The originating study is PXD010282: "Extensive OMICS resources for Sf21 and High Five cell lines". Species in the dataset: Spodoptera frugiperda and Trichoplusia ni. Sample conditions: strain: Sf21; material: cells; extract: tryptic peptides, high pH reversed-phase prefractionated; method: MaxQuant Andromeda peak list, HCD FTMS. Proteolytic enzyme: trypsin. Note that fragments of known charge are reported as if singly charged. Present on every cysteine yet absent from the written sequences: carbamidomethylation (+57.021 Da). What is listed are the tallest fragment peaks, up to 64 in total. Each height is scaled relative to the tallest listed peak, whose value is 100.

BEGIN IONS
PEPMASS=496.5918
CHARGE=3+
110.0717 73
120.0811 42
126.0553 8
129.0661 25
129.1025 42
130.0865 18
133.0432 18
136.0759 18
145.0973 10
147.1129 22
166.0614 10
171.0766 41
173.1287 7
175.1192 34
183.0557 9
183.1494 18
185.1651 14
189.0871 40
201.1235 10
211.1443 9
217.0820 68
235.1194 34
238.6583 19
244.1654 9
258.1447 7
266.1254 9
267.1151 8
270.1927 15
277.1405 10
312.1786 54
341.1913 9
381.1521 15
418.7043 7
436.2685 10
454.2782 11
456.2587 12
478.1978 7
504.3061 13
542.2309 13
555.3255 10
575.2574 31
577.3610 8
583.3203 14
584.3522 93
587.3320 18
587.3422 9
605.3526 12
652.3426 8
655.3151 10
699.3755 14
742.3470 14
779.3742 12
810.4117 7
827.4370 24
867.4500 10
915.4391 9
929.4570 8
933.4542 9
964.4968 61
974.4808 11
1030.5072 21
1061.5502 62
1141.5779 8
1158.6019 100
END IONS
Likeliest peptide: TDLPPHQDPSRPK
Probability: 0.99
Other possibilities: none in contention
Mods: none | Chemical formula: C64H102N20O21 | Calculated mass: 1486.7528 Da | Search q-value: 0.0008
What each peak is: 147.11 [y1 +K]; 244.17 [y2 +P]; 584.35 [y5 +PSR]; 699.38 [y6 +D]; 827.44 [y7 +Q]; 964.50 [y8 +H]; 1061.55 [y9 +P]; 1158.60 [y10 +P]; 217.08 [b2 +TD]; 129.10 [y1-H2O]; 130.09 [y1-NH3]; 341.19 [y6-H2O++]; 810.41 [y7-NH3]; 1141.58 [y10-NH3]; 189.09 [a2]; 183.15 [int(LP-CO)]; 211.14 [int(LP)]; 235.12 [int(PH)]; 266.13 [int(HQ)]; 381.15 [int(HQD)]; 575.26 [int(PPHQD)]; 110.07 [H immonium]